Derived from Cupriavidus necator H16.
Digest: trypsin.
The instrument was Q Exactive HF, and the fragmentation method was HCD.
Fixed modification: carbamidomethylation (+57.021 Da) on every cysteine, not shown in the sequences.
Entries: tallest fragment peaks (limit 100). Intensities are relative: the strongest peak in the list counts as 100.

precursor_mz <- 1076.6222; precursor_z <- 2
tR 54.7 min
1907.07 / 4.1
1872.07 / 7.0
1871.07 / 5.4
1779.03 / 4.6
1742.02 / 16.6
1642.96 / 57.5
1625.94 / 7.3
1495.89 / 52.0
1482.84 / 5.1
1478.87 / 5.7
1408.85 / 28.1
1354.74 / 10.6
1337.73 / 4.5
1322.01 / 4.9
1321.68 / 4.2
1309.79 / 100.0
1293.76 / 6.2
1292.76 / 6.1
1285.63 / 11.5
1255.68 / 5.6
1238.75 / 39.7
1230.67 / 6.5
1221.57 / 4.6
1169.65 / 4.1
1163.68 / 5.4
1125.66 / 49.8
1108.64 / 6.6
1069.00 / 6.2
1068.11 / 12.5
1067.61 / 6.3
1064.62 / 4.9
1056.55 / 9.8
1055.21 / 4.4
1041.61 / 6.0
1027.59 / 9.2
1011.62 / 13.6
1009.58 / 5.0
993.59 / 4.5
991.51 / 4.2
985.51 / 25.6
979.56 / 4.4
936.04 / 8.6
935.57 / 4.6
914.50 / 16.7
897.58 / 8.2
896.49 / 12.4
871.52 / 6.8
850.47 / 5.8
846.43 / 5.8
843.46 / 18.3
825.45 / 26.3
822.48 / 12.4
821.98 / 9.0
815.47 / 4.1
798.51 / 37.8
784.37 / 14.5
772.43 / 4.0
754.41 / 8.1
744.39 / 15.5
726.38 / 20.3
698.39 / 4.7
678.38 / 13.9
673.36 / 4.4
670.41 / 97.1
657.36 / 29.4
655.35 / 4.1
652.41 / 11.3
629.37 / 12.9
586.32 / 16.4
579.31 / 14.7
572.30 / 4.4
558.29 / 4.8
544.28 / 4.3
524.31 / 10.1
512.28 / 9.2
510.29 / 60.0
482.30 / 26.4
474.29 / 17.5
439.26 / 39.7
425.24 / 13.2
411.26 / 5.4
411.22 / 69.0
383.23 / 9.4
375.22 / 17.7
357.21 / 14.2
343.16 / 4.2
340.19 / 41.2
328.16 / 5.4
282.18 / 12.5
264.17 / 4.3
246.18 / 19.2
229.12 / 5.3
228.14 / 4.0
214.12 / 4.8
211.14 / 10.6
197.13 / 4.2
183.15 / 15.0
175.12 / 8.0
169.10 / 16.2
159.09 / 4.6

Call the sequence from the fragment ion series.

Converting the precursor at m/z 1076.6222 (2+) to neutral mass gives 2151.230 Da.

Here is the y series, read from the C-terminus and starting from water plus a proton (19.018):
y2 246.18: +227.16 = a gap that could be K + V
y3 375.22: +129.04 = E
y4 474.29: +99.07 = V
y6 670.41: +196.12 = a gap that could be P + V
y7 798.51: +128.10 = K
y8 897.58: +99.07 = V
y9 1011.62: +114.04 = N
y10 1125.66: +114.04 = N
y11 1238.75: +113.09 = L/I
y12 1309.79: +71.04 = A
y13 1408.85: +99.06 = V
y14 1495.89: +87.04 = S
y15 1642.96: +147.07 = F
y16 1742.02: +99.06 = V
y17 1871.07: +129.05 = E
MH+ - last y ion: 281.17 = a gap, left open

From the N-terminus, the b series, with one proton (1.007) as its origin:
b2 169.10: +168.09 = a gap that could be A + P
b3 282.18: +113.08 = L/I
b4 411.22: +129.04 = E
b5 510.29: +99.07 = V
b6 657.36: +147.07 = F
b7 744.39: +87.03 = S
b8 843.46: +99.07 = V
b9 914.50: +71.04 = A
b10 1027.59: +113.09 = L/I
b12 1255.68: +228.09 = a gap that could be M + P, or N + N
b13 1354.74: +99.06 = V
b14 1482.84: +128.10 = K
b 1907.07: +424.23 = a gap, left open
Between the last b ion and the whole peptide (MH+ - H2O): 227.16 = a gap that could be A + R, or K + V

That gives <168.09>LEVFSVALNNVK<196.12>VE<227.16>; these steps do not settle the rest. L = Leu or Ile.

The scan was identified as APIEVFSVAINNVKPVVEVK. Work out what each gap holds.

AP weighs 168.090, for the gap of 168.09.
PV weighs 196.121, for the gap of 196.12.
VK weighs 227.163, for the gap of 227.16.
Calculated mass 2151.230 Da; observed 2151.230 Da.

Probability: 0.99
Peak annotations:
- b2, 169.10
- internal PI-CO, 183.15
- internal PV, 197.13
- internal PI, 211.14
- internal NV, 214.12
- internal IN, 228.14
- internal EV, 229.12
- y2, 246.18
- b3-H2O, 264.17
- b3, 282.18
- internal NNV, 328.16
- internal PIE, 340.19
- y3-H2O, 357.21
- y3, 375.22
- a4, 383.23
- b4, 411.22
- internal PVVE, 425.24
- internal PIEV, 439.26
- y4, 474.29
- a5, 482.30
- b5, 510.29
- internal PVVEV, 524.31
- internal PIEVF, 586.32
- a6, 629.37
- y6-H2O, 652.41
- b6, 657.36
- y6, 670.41
- internal PIEVFS, 673.36
- b7-H2O, 726.38
- b7, 744.39
- y7, 798.51
- a8, 815.47
- y15 2+, 821.98
- y15 2+ iso1, 822.48
- b8-H2O, 825.45
- b8, 843.46
- y16 2+, 871.52
- b9-H2O, 896.49
- y8, 897.58
- b9, 914.50
- y17 2+, 936.04
- b10-H2O, 1009.58
- y9, 1011.62
- b10, 1027.59
- precursor-H2O 2+, 1067.61
- precursor-NH3 2+, 1068.11
- y10-NH3, 1108.64
- y10, 1125.66
- y11, 1238.75
- b12, 1255.68
- y12-NH3, 1292.76
- y12, 1309.79
- b13, 1354.74
- y13, 1408.85
- y14-NH3, 1478.87
- b14, 1482.84
- y14, 1495.89
- y15-NH3, 1625.94
- y15, 1642.96
- y16, 1742.02
- y17, 1871.07
- y17 iso1, 1872.07
- b18, 1907.07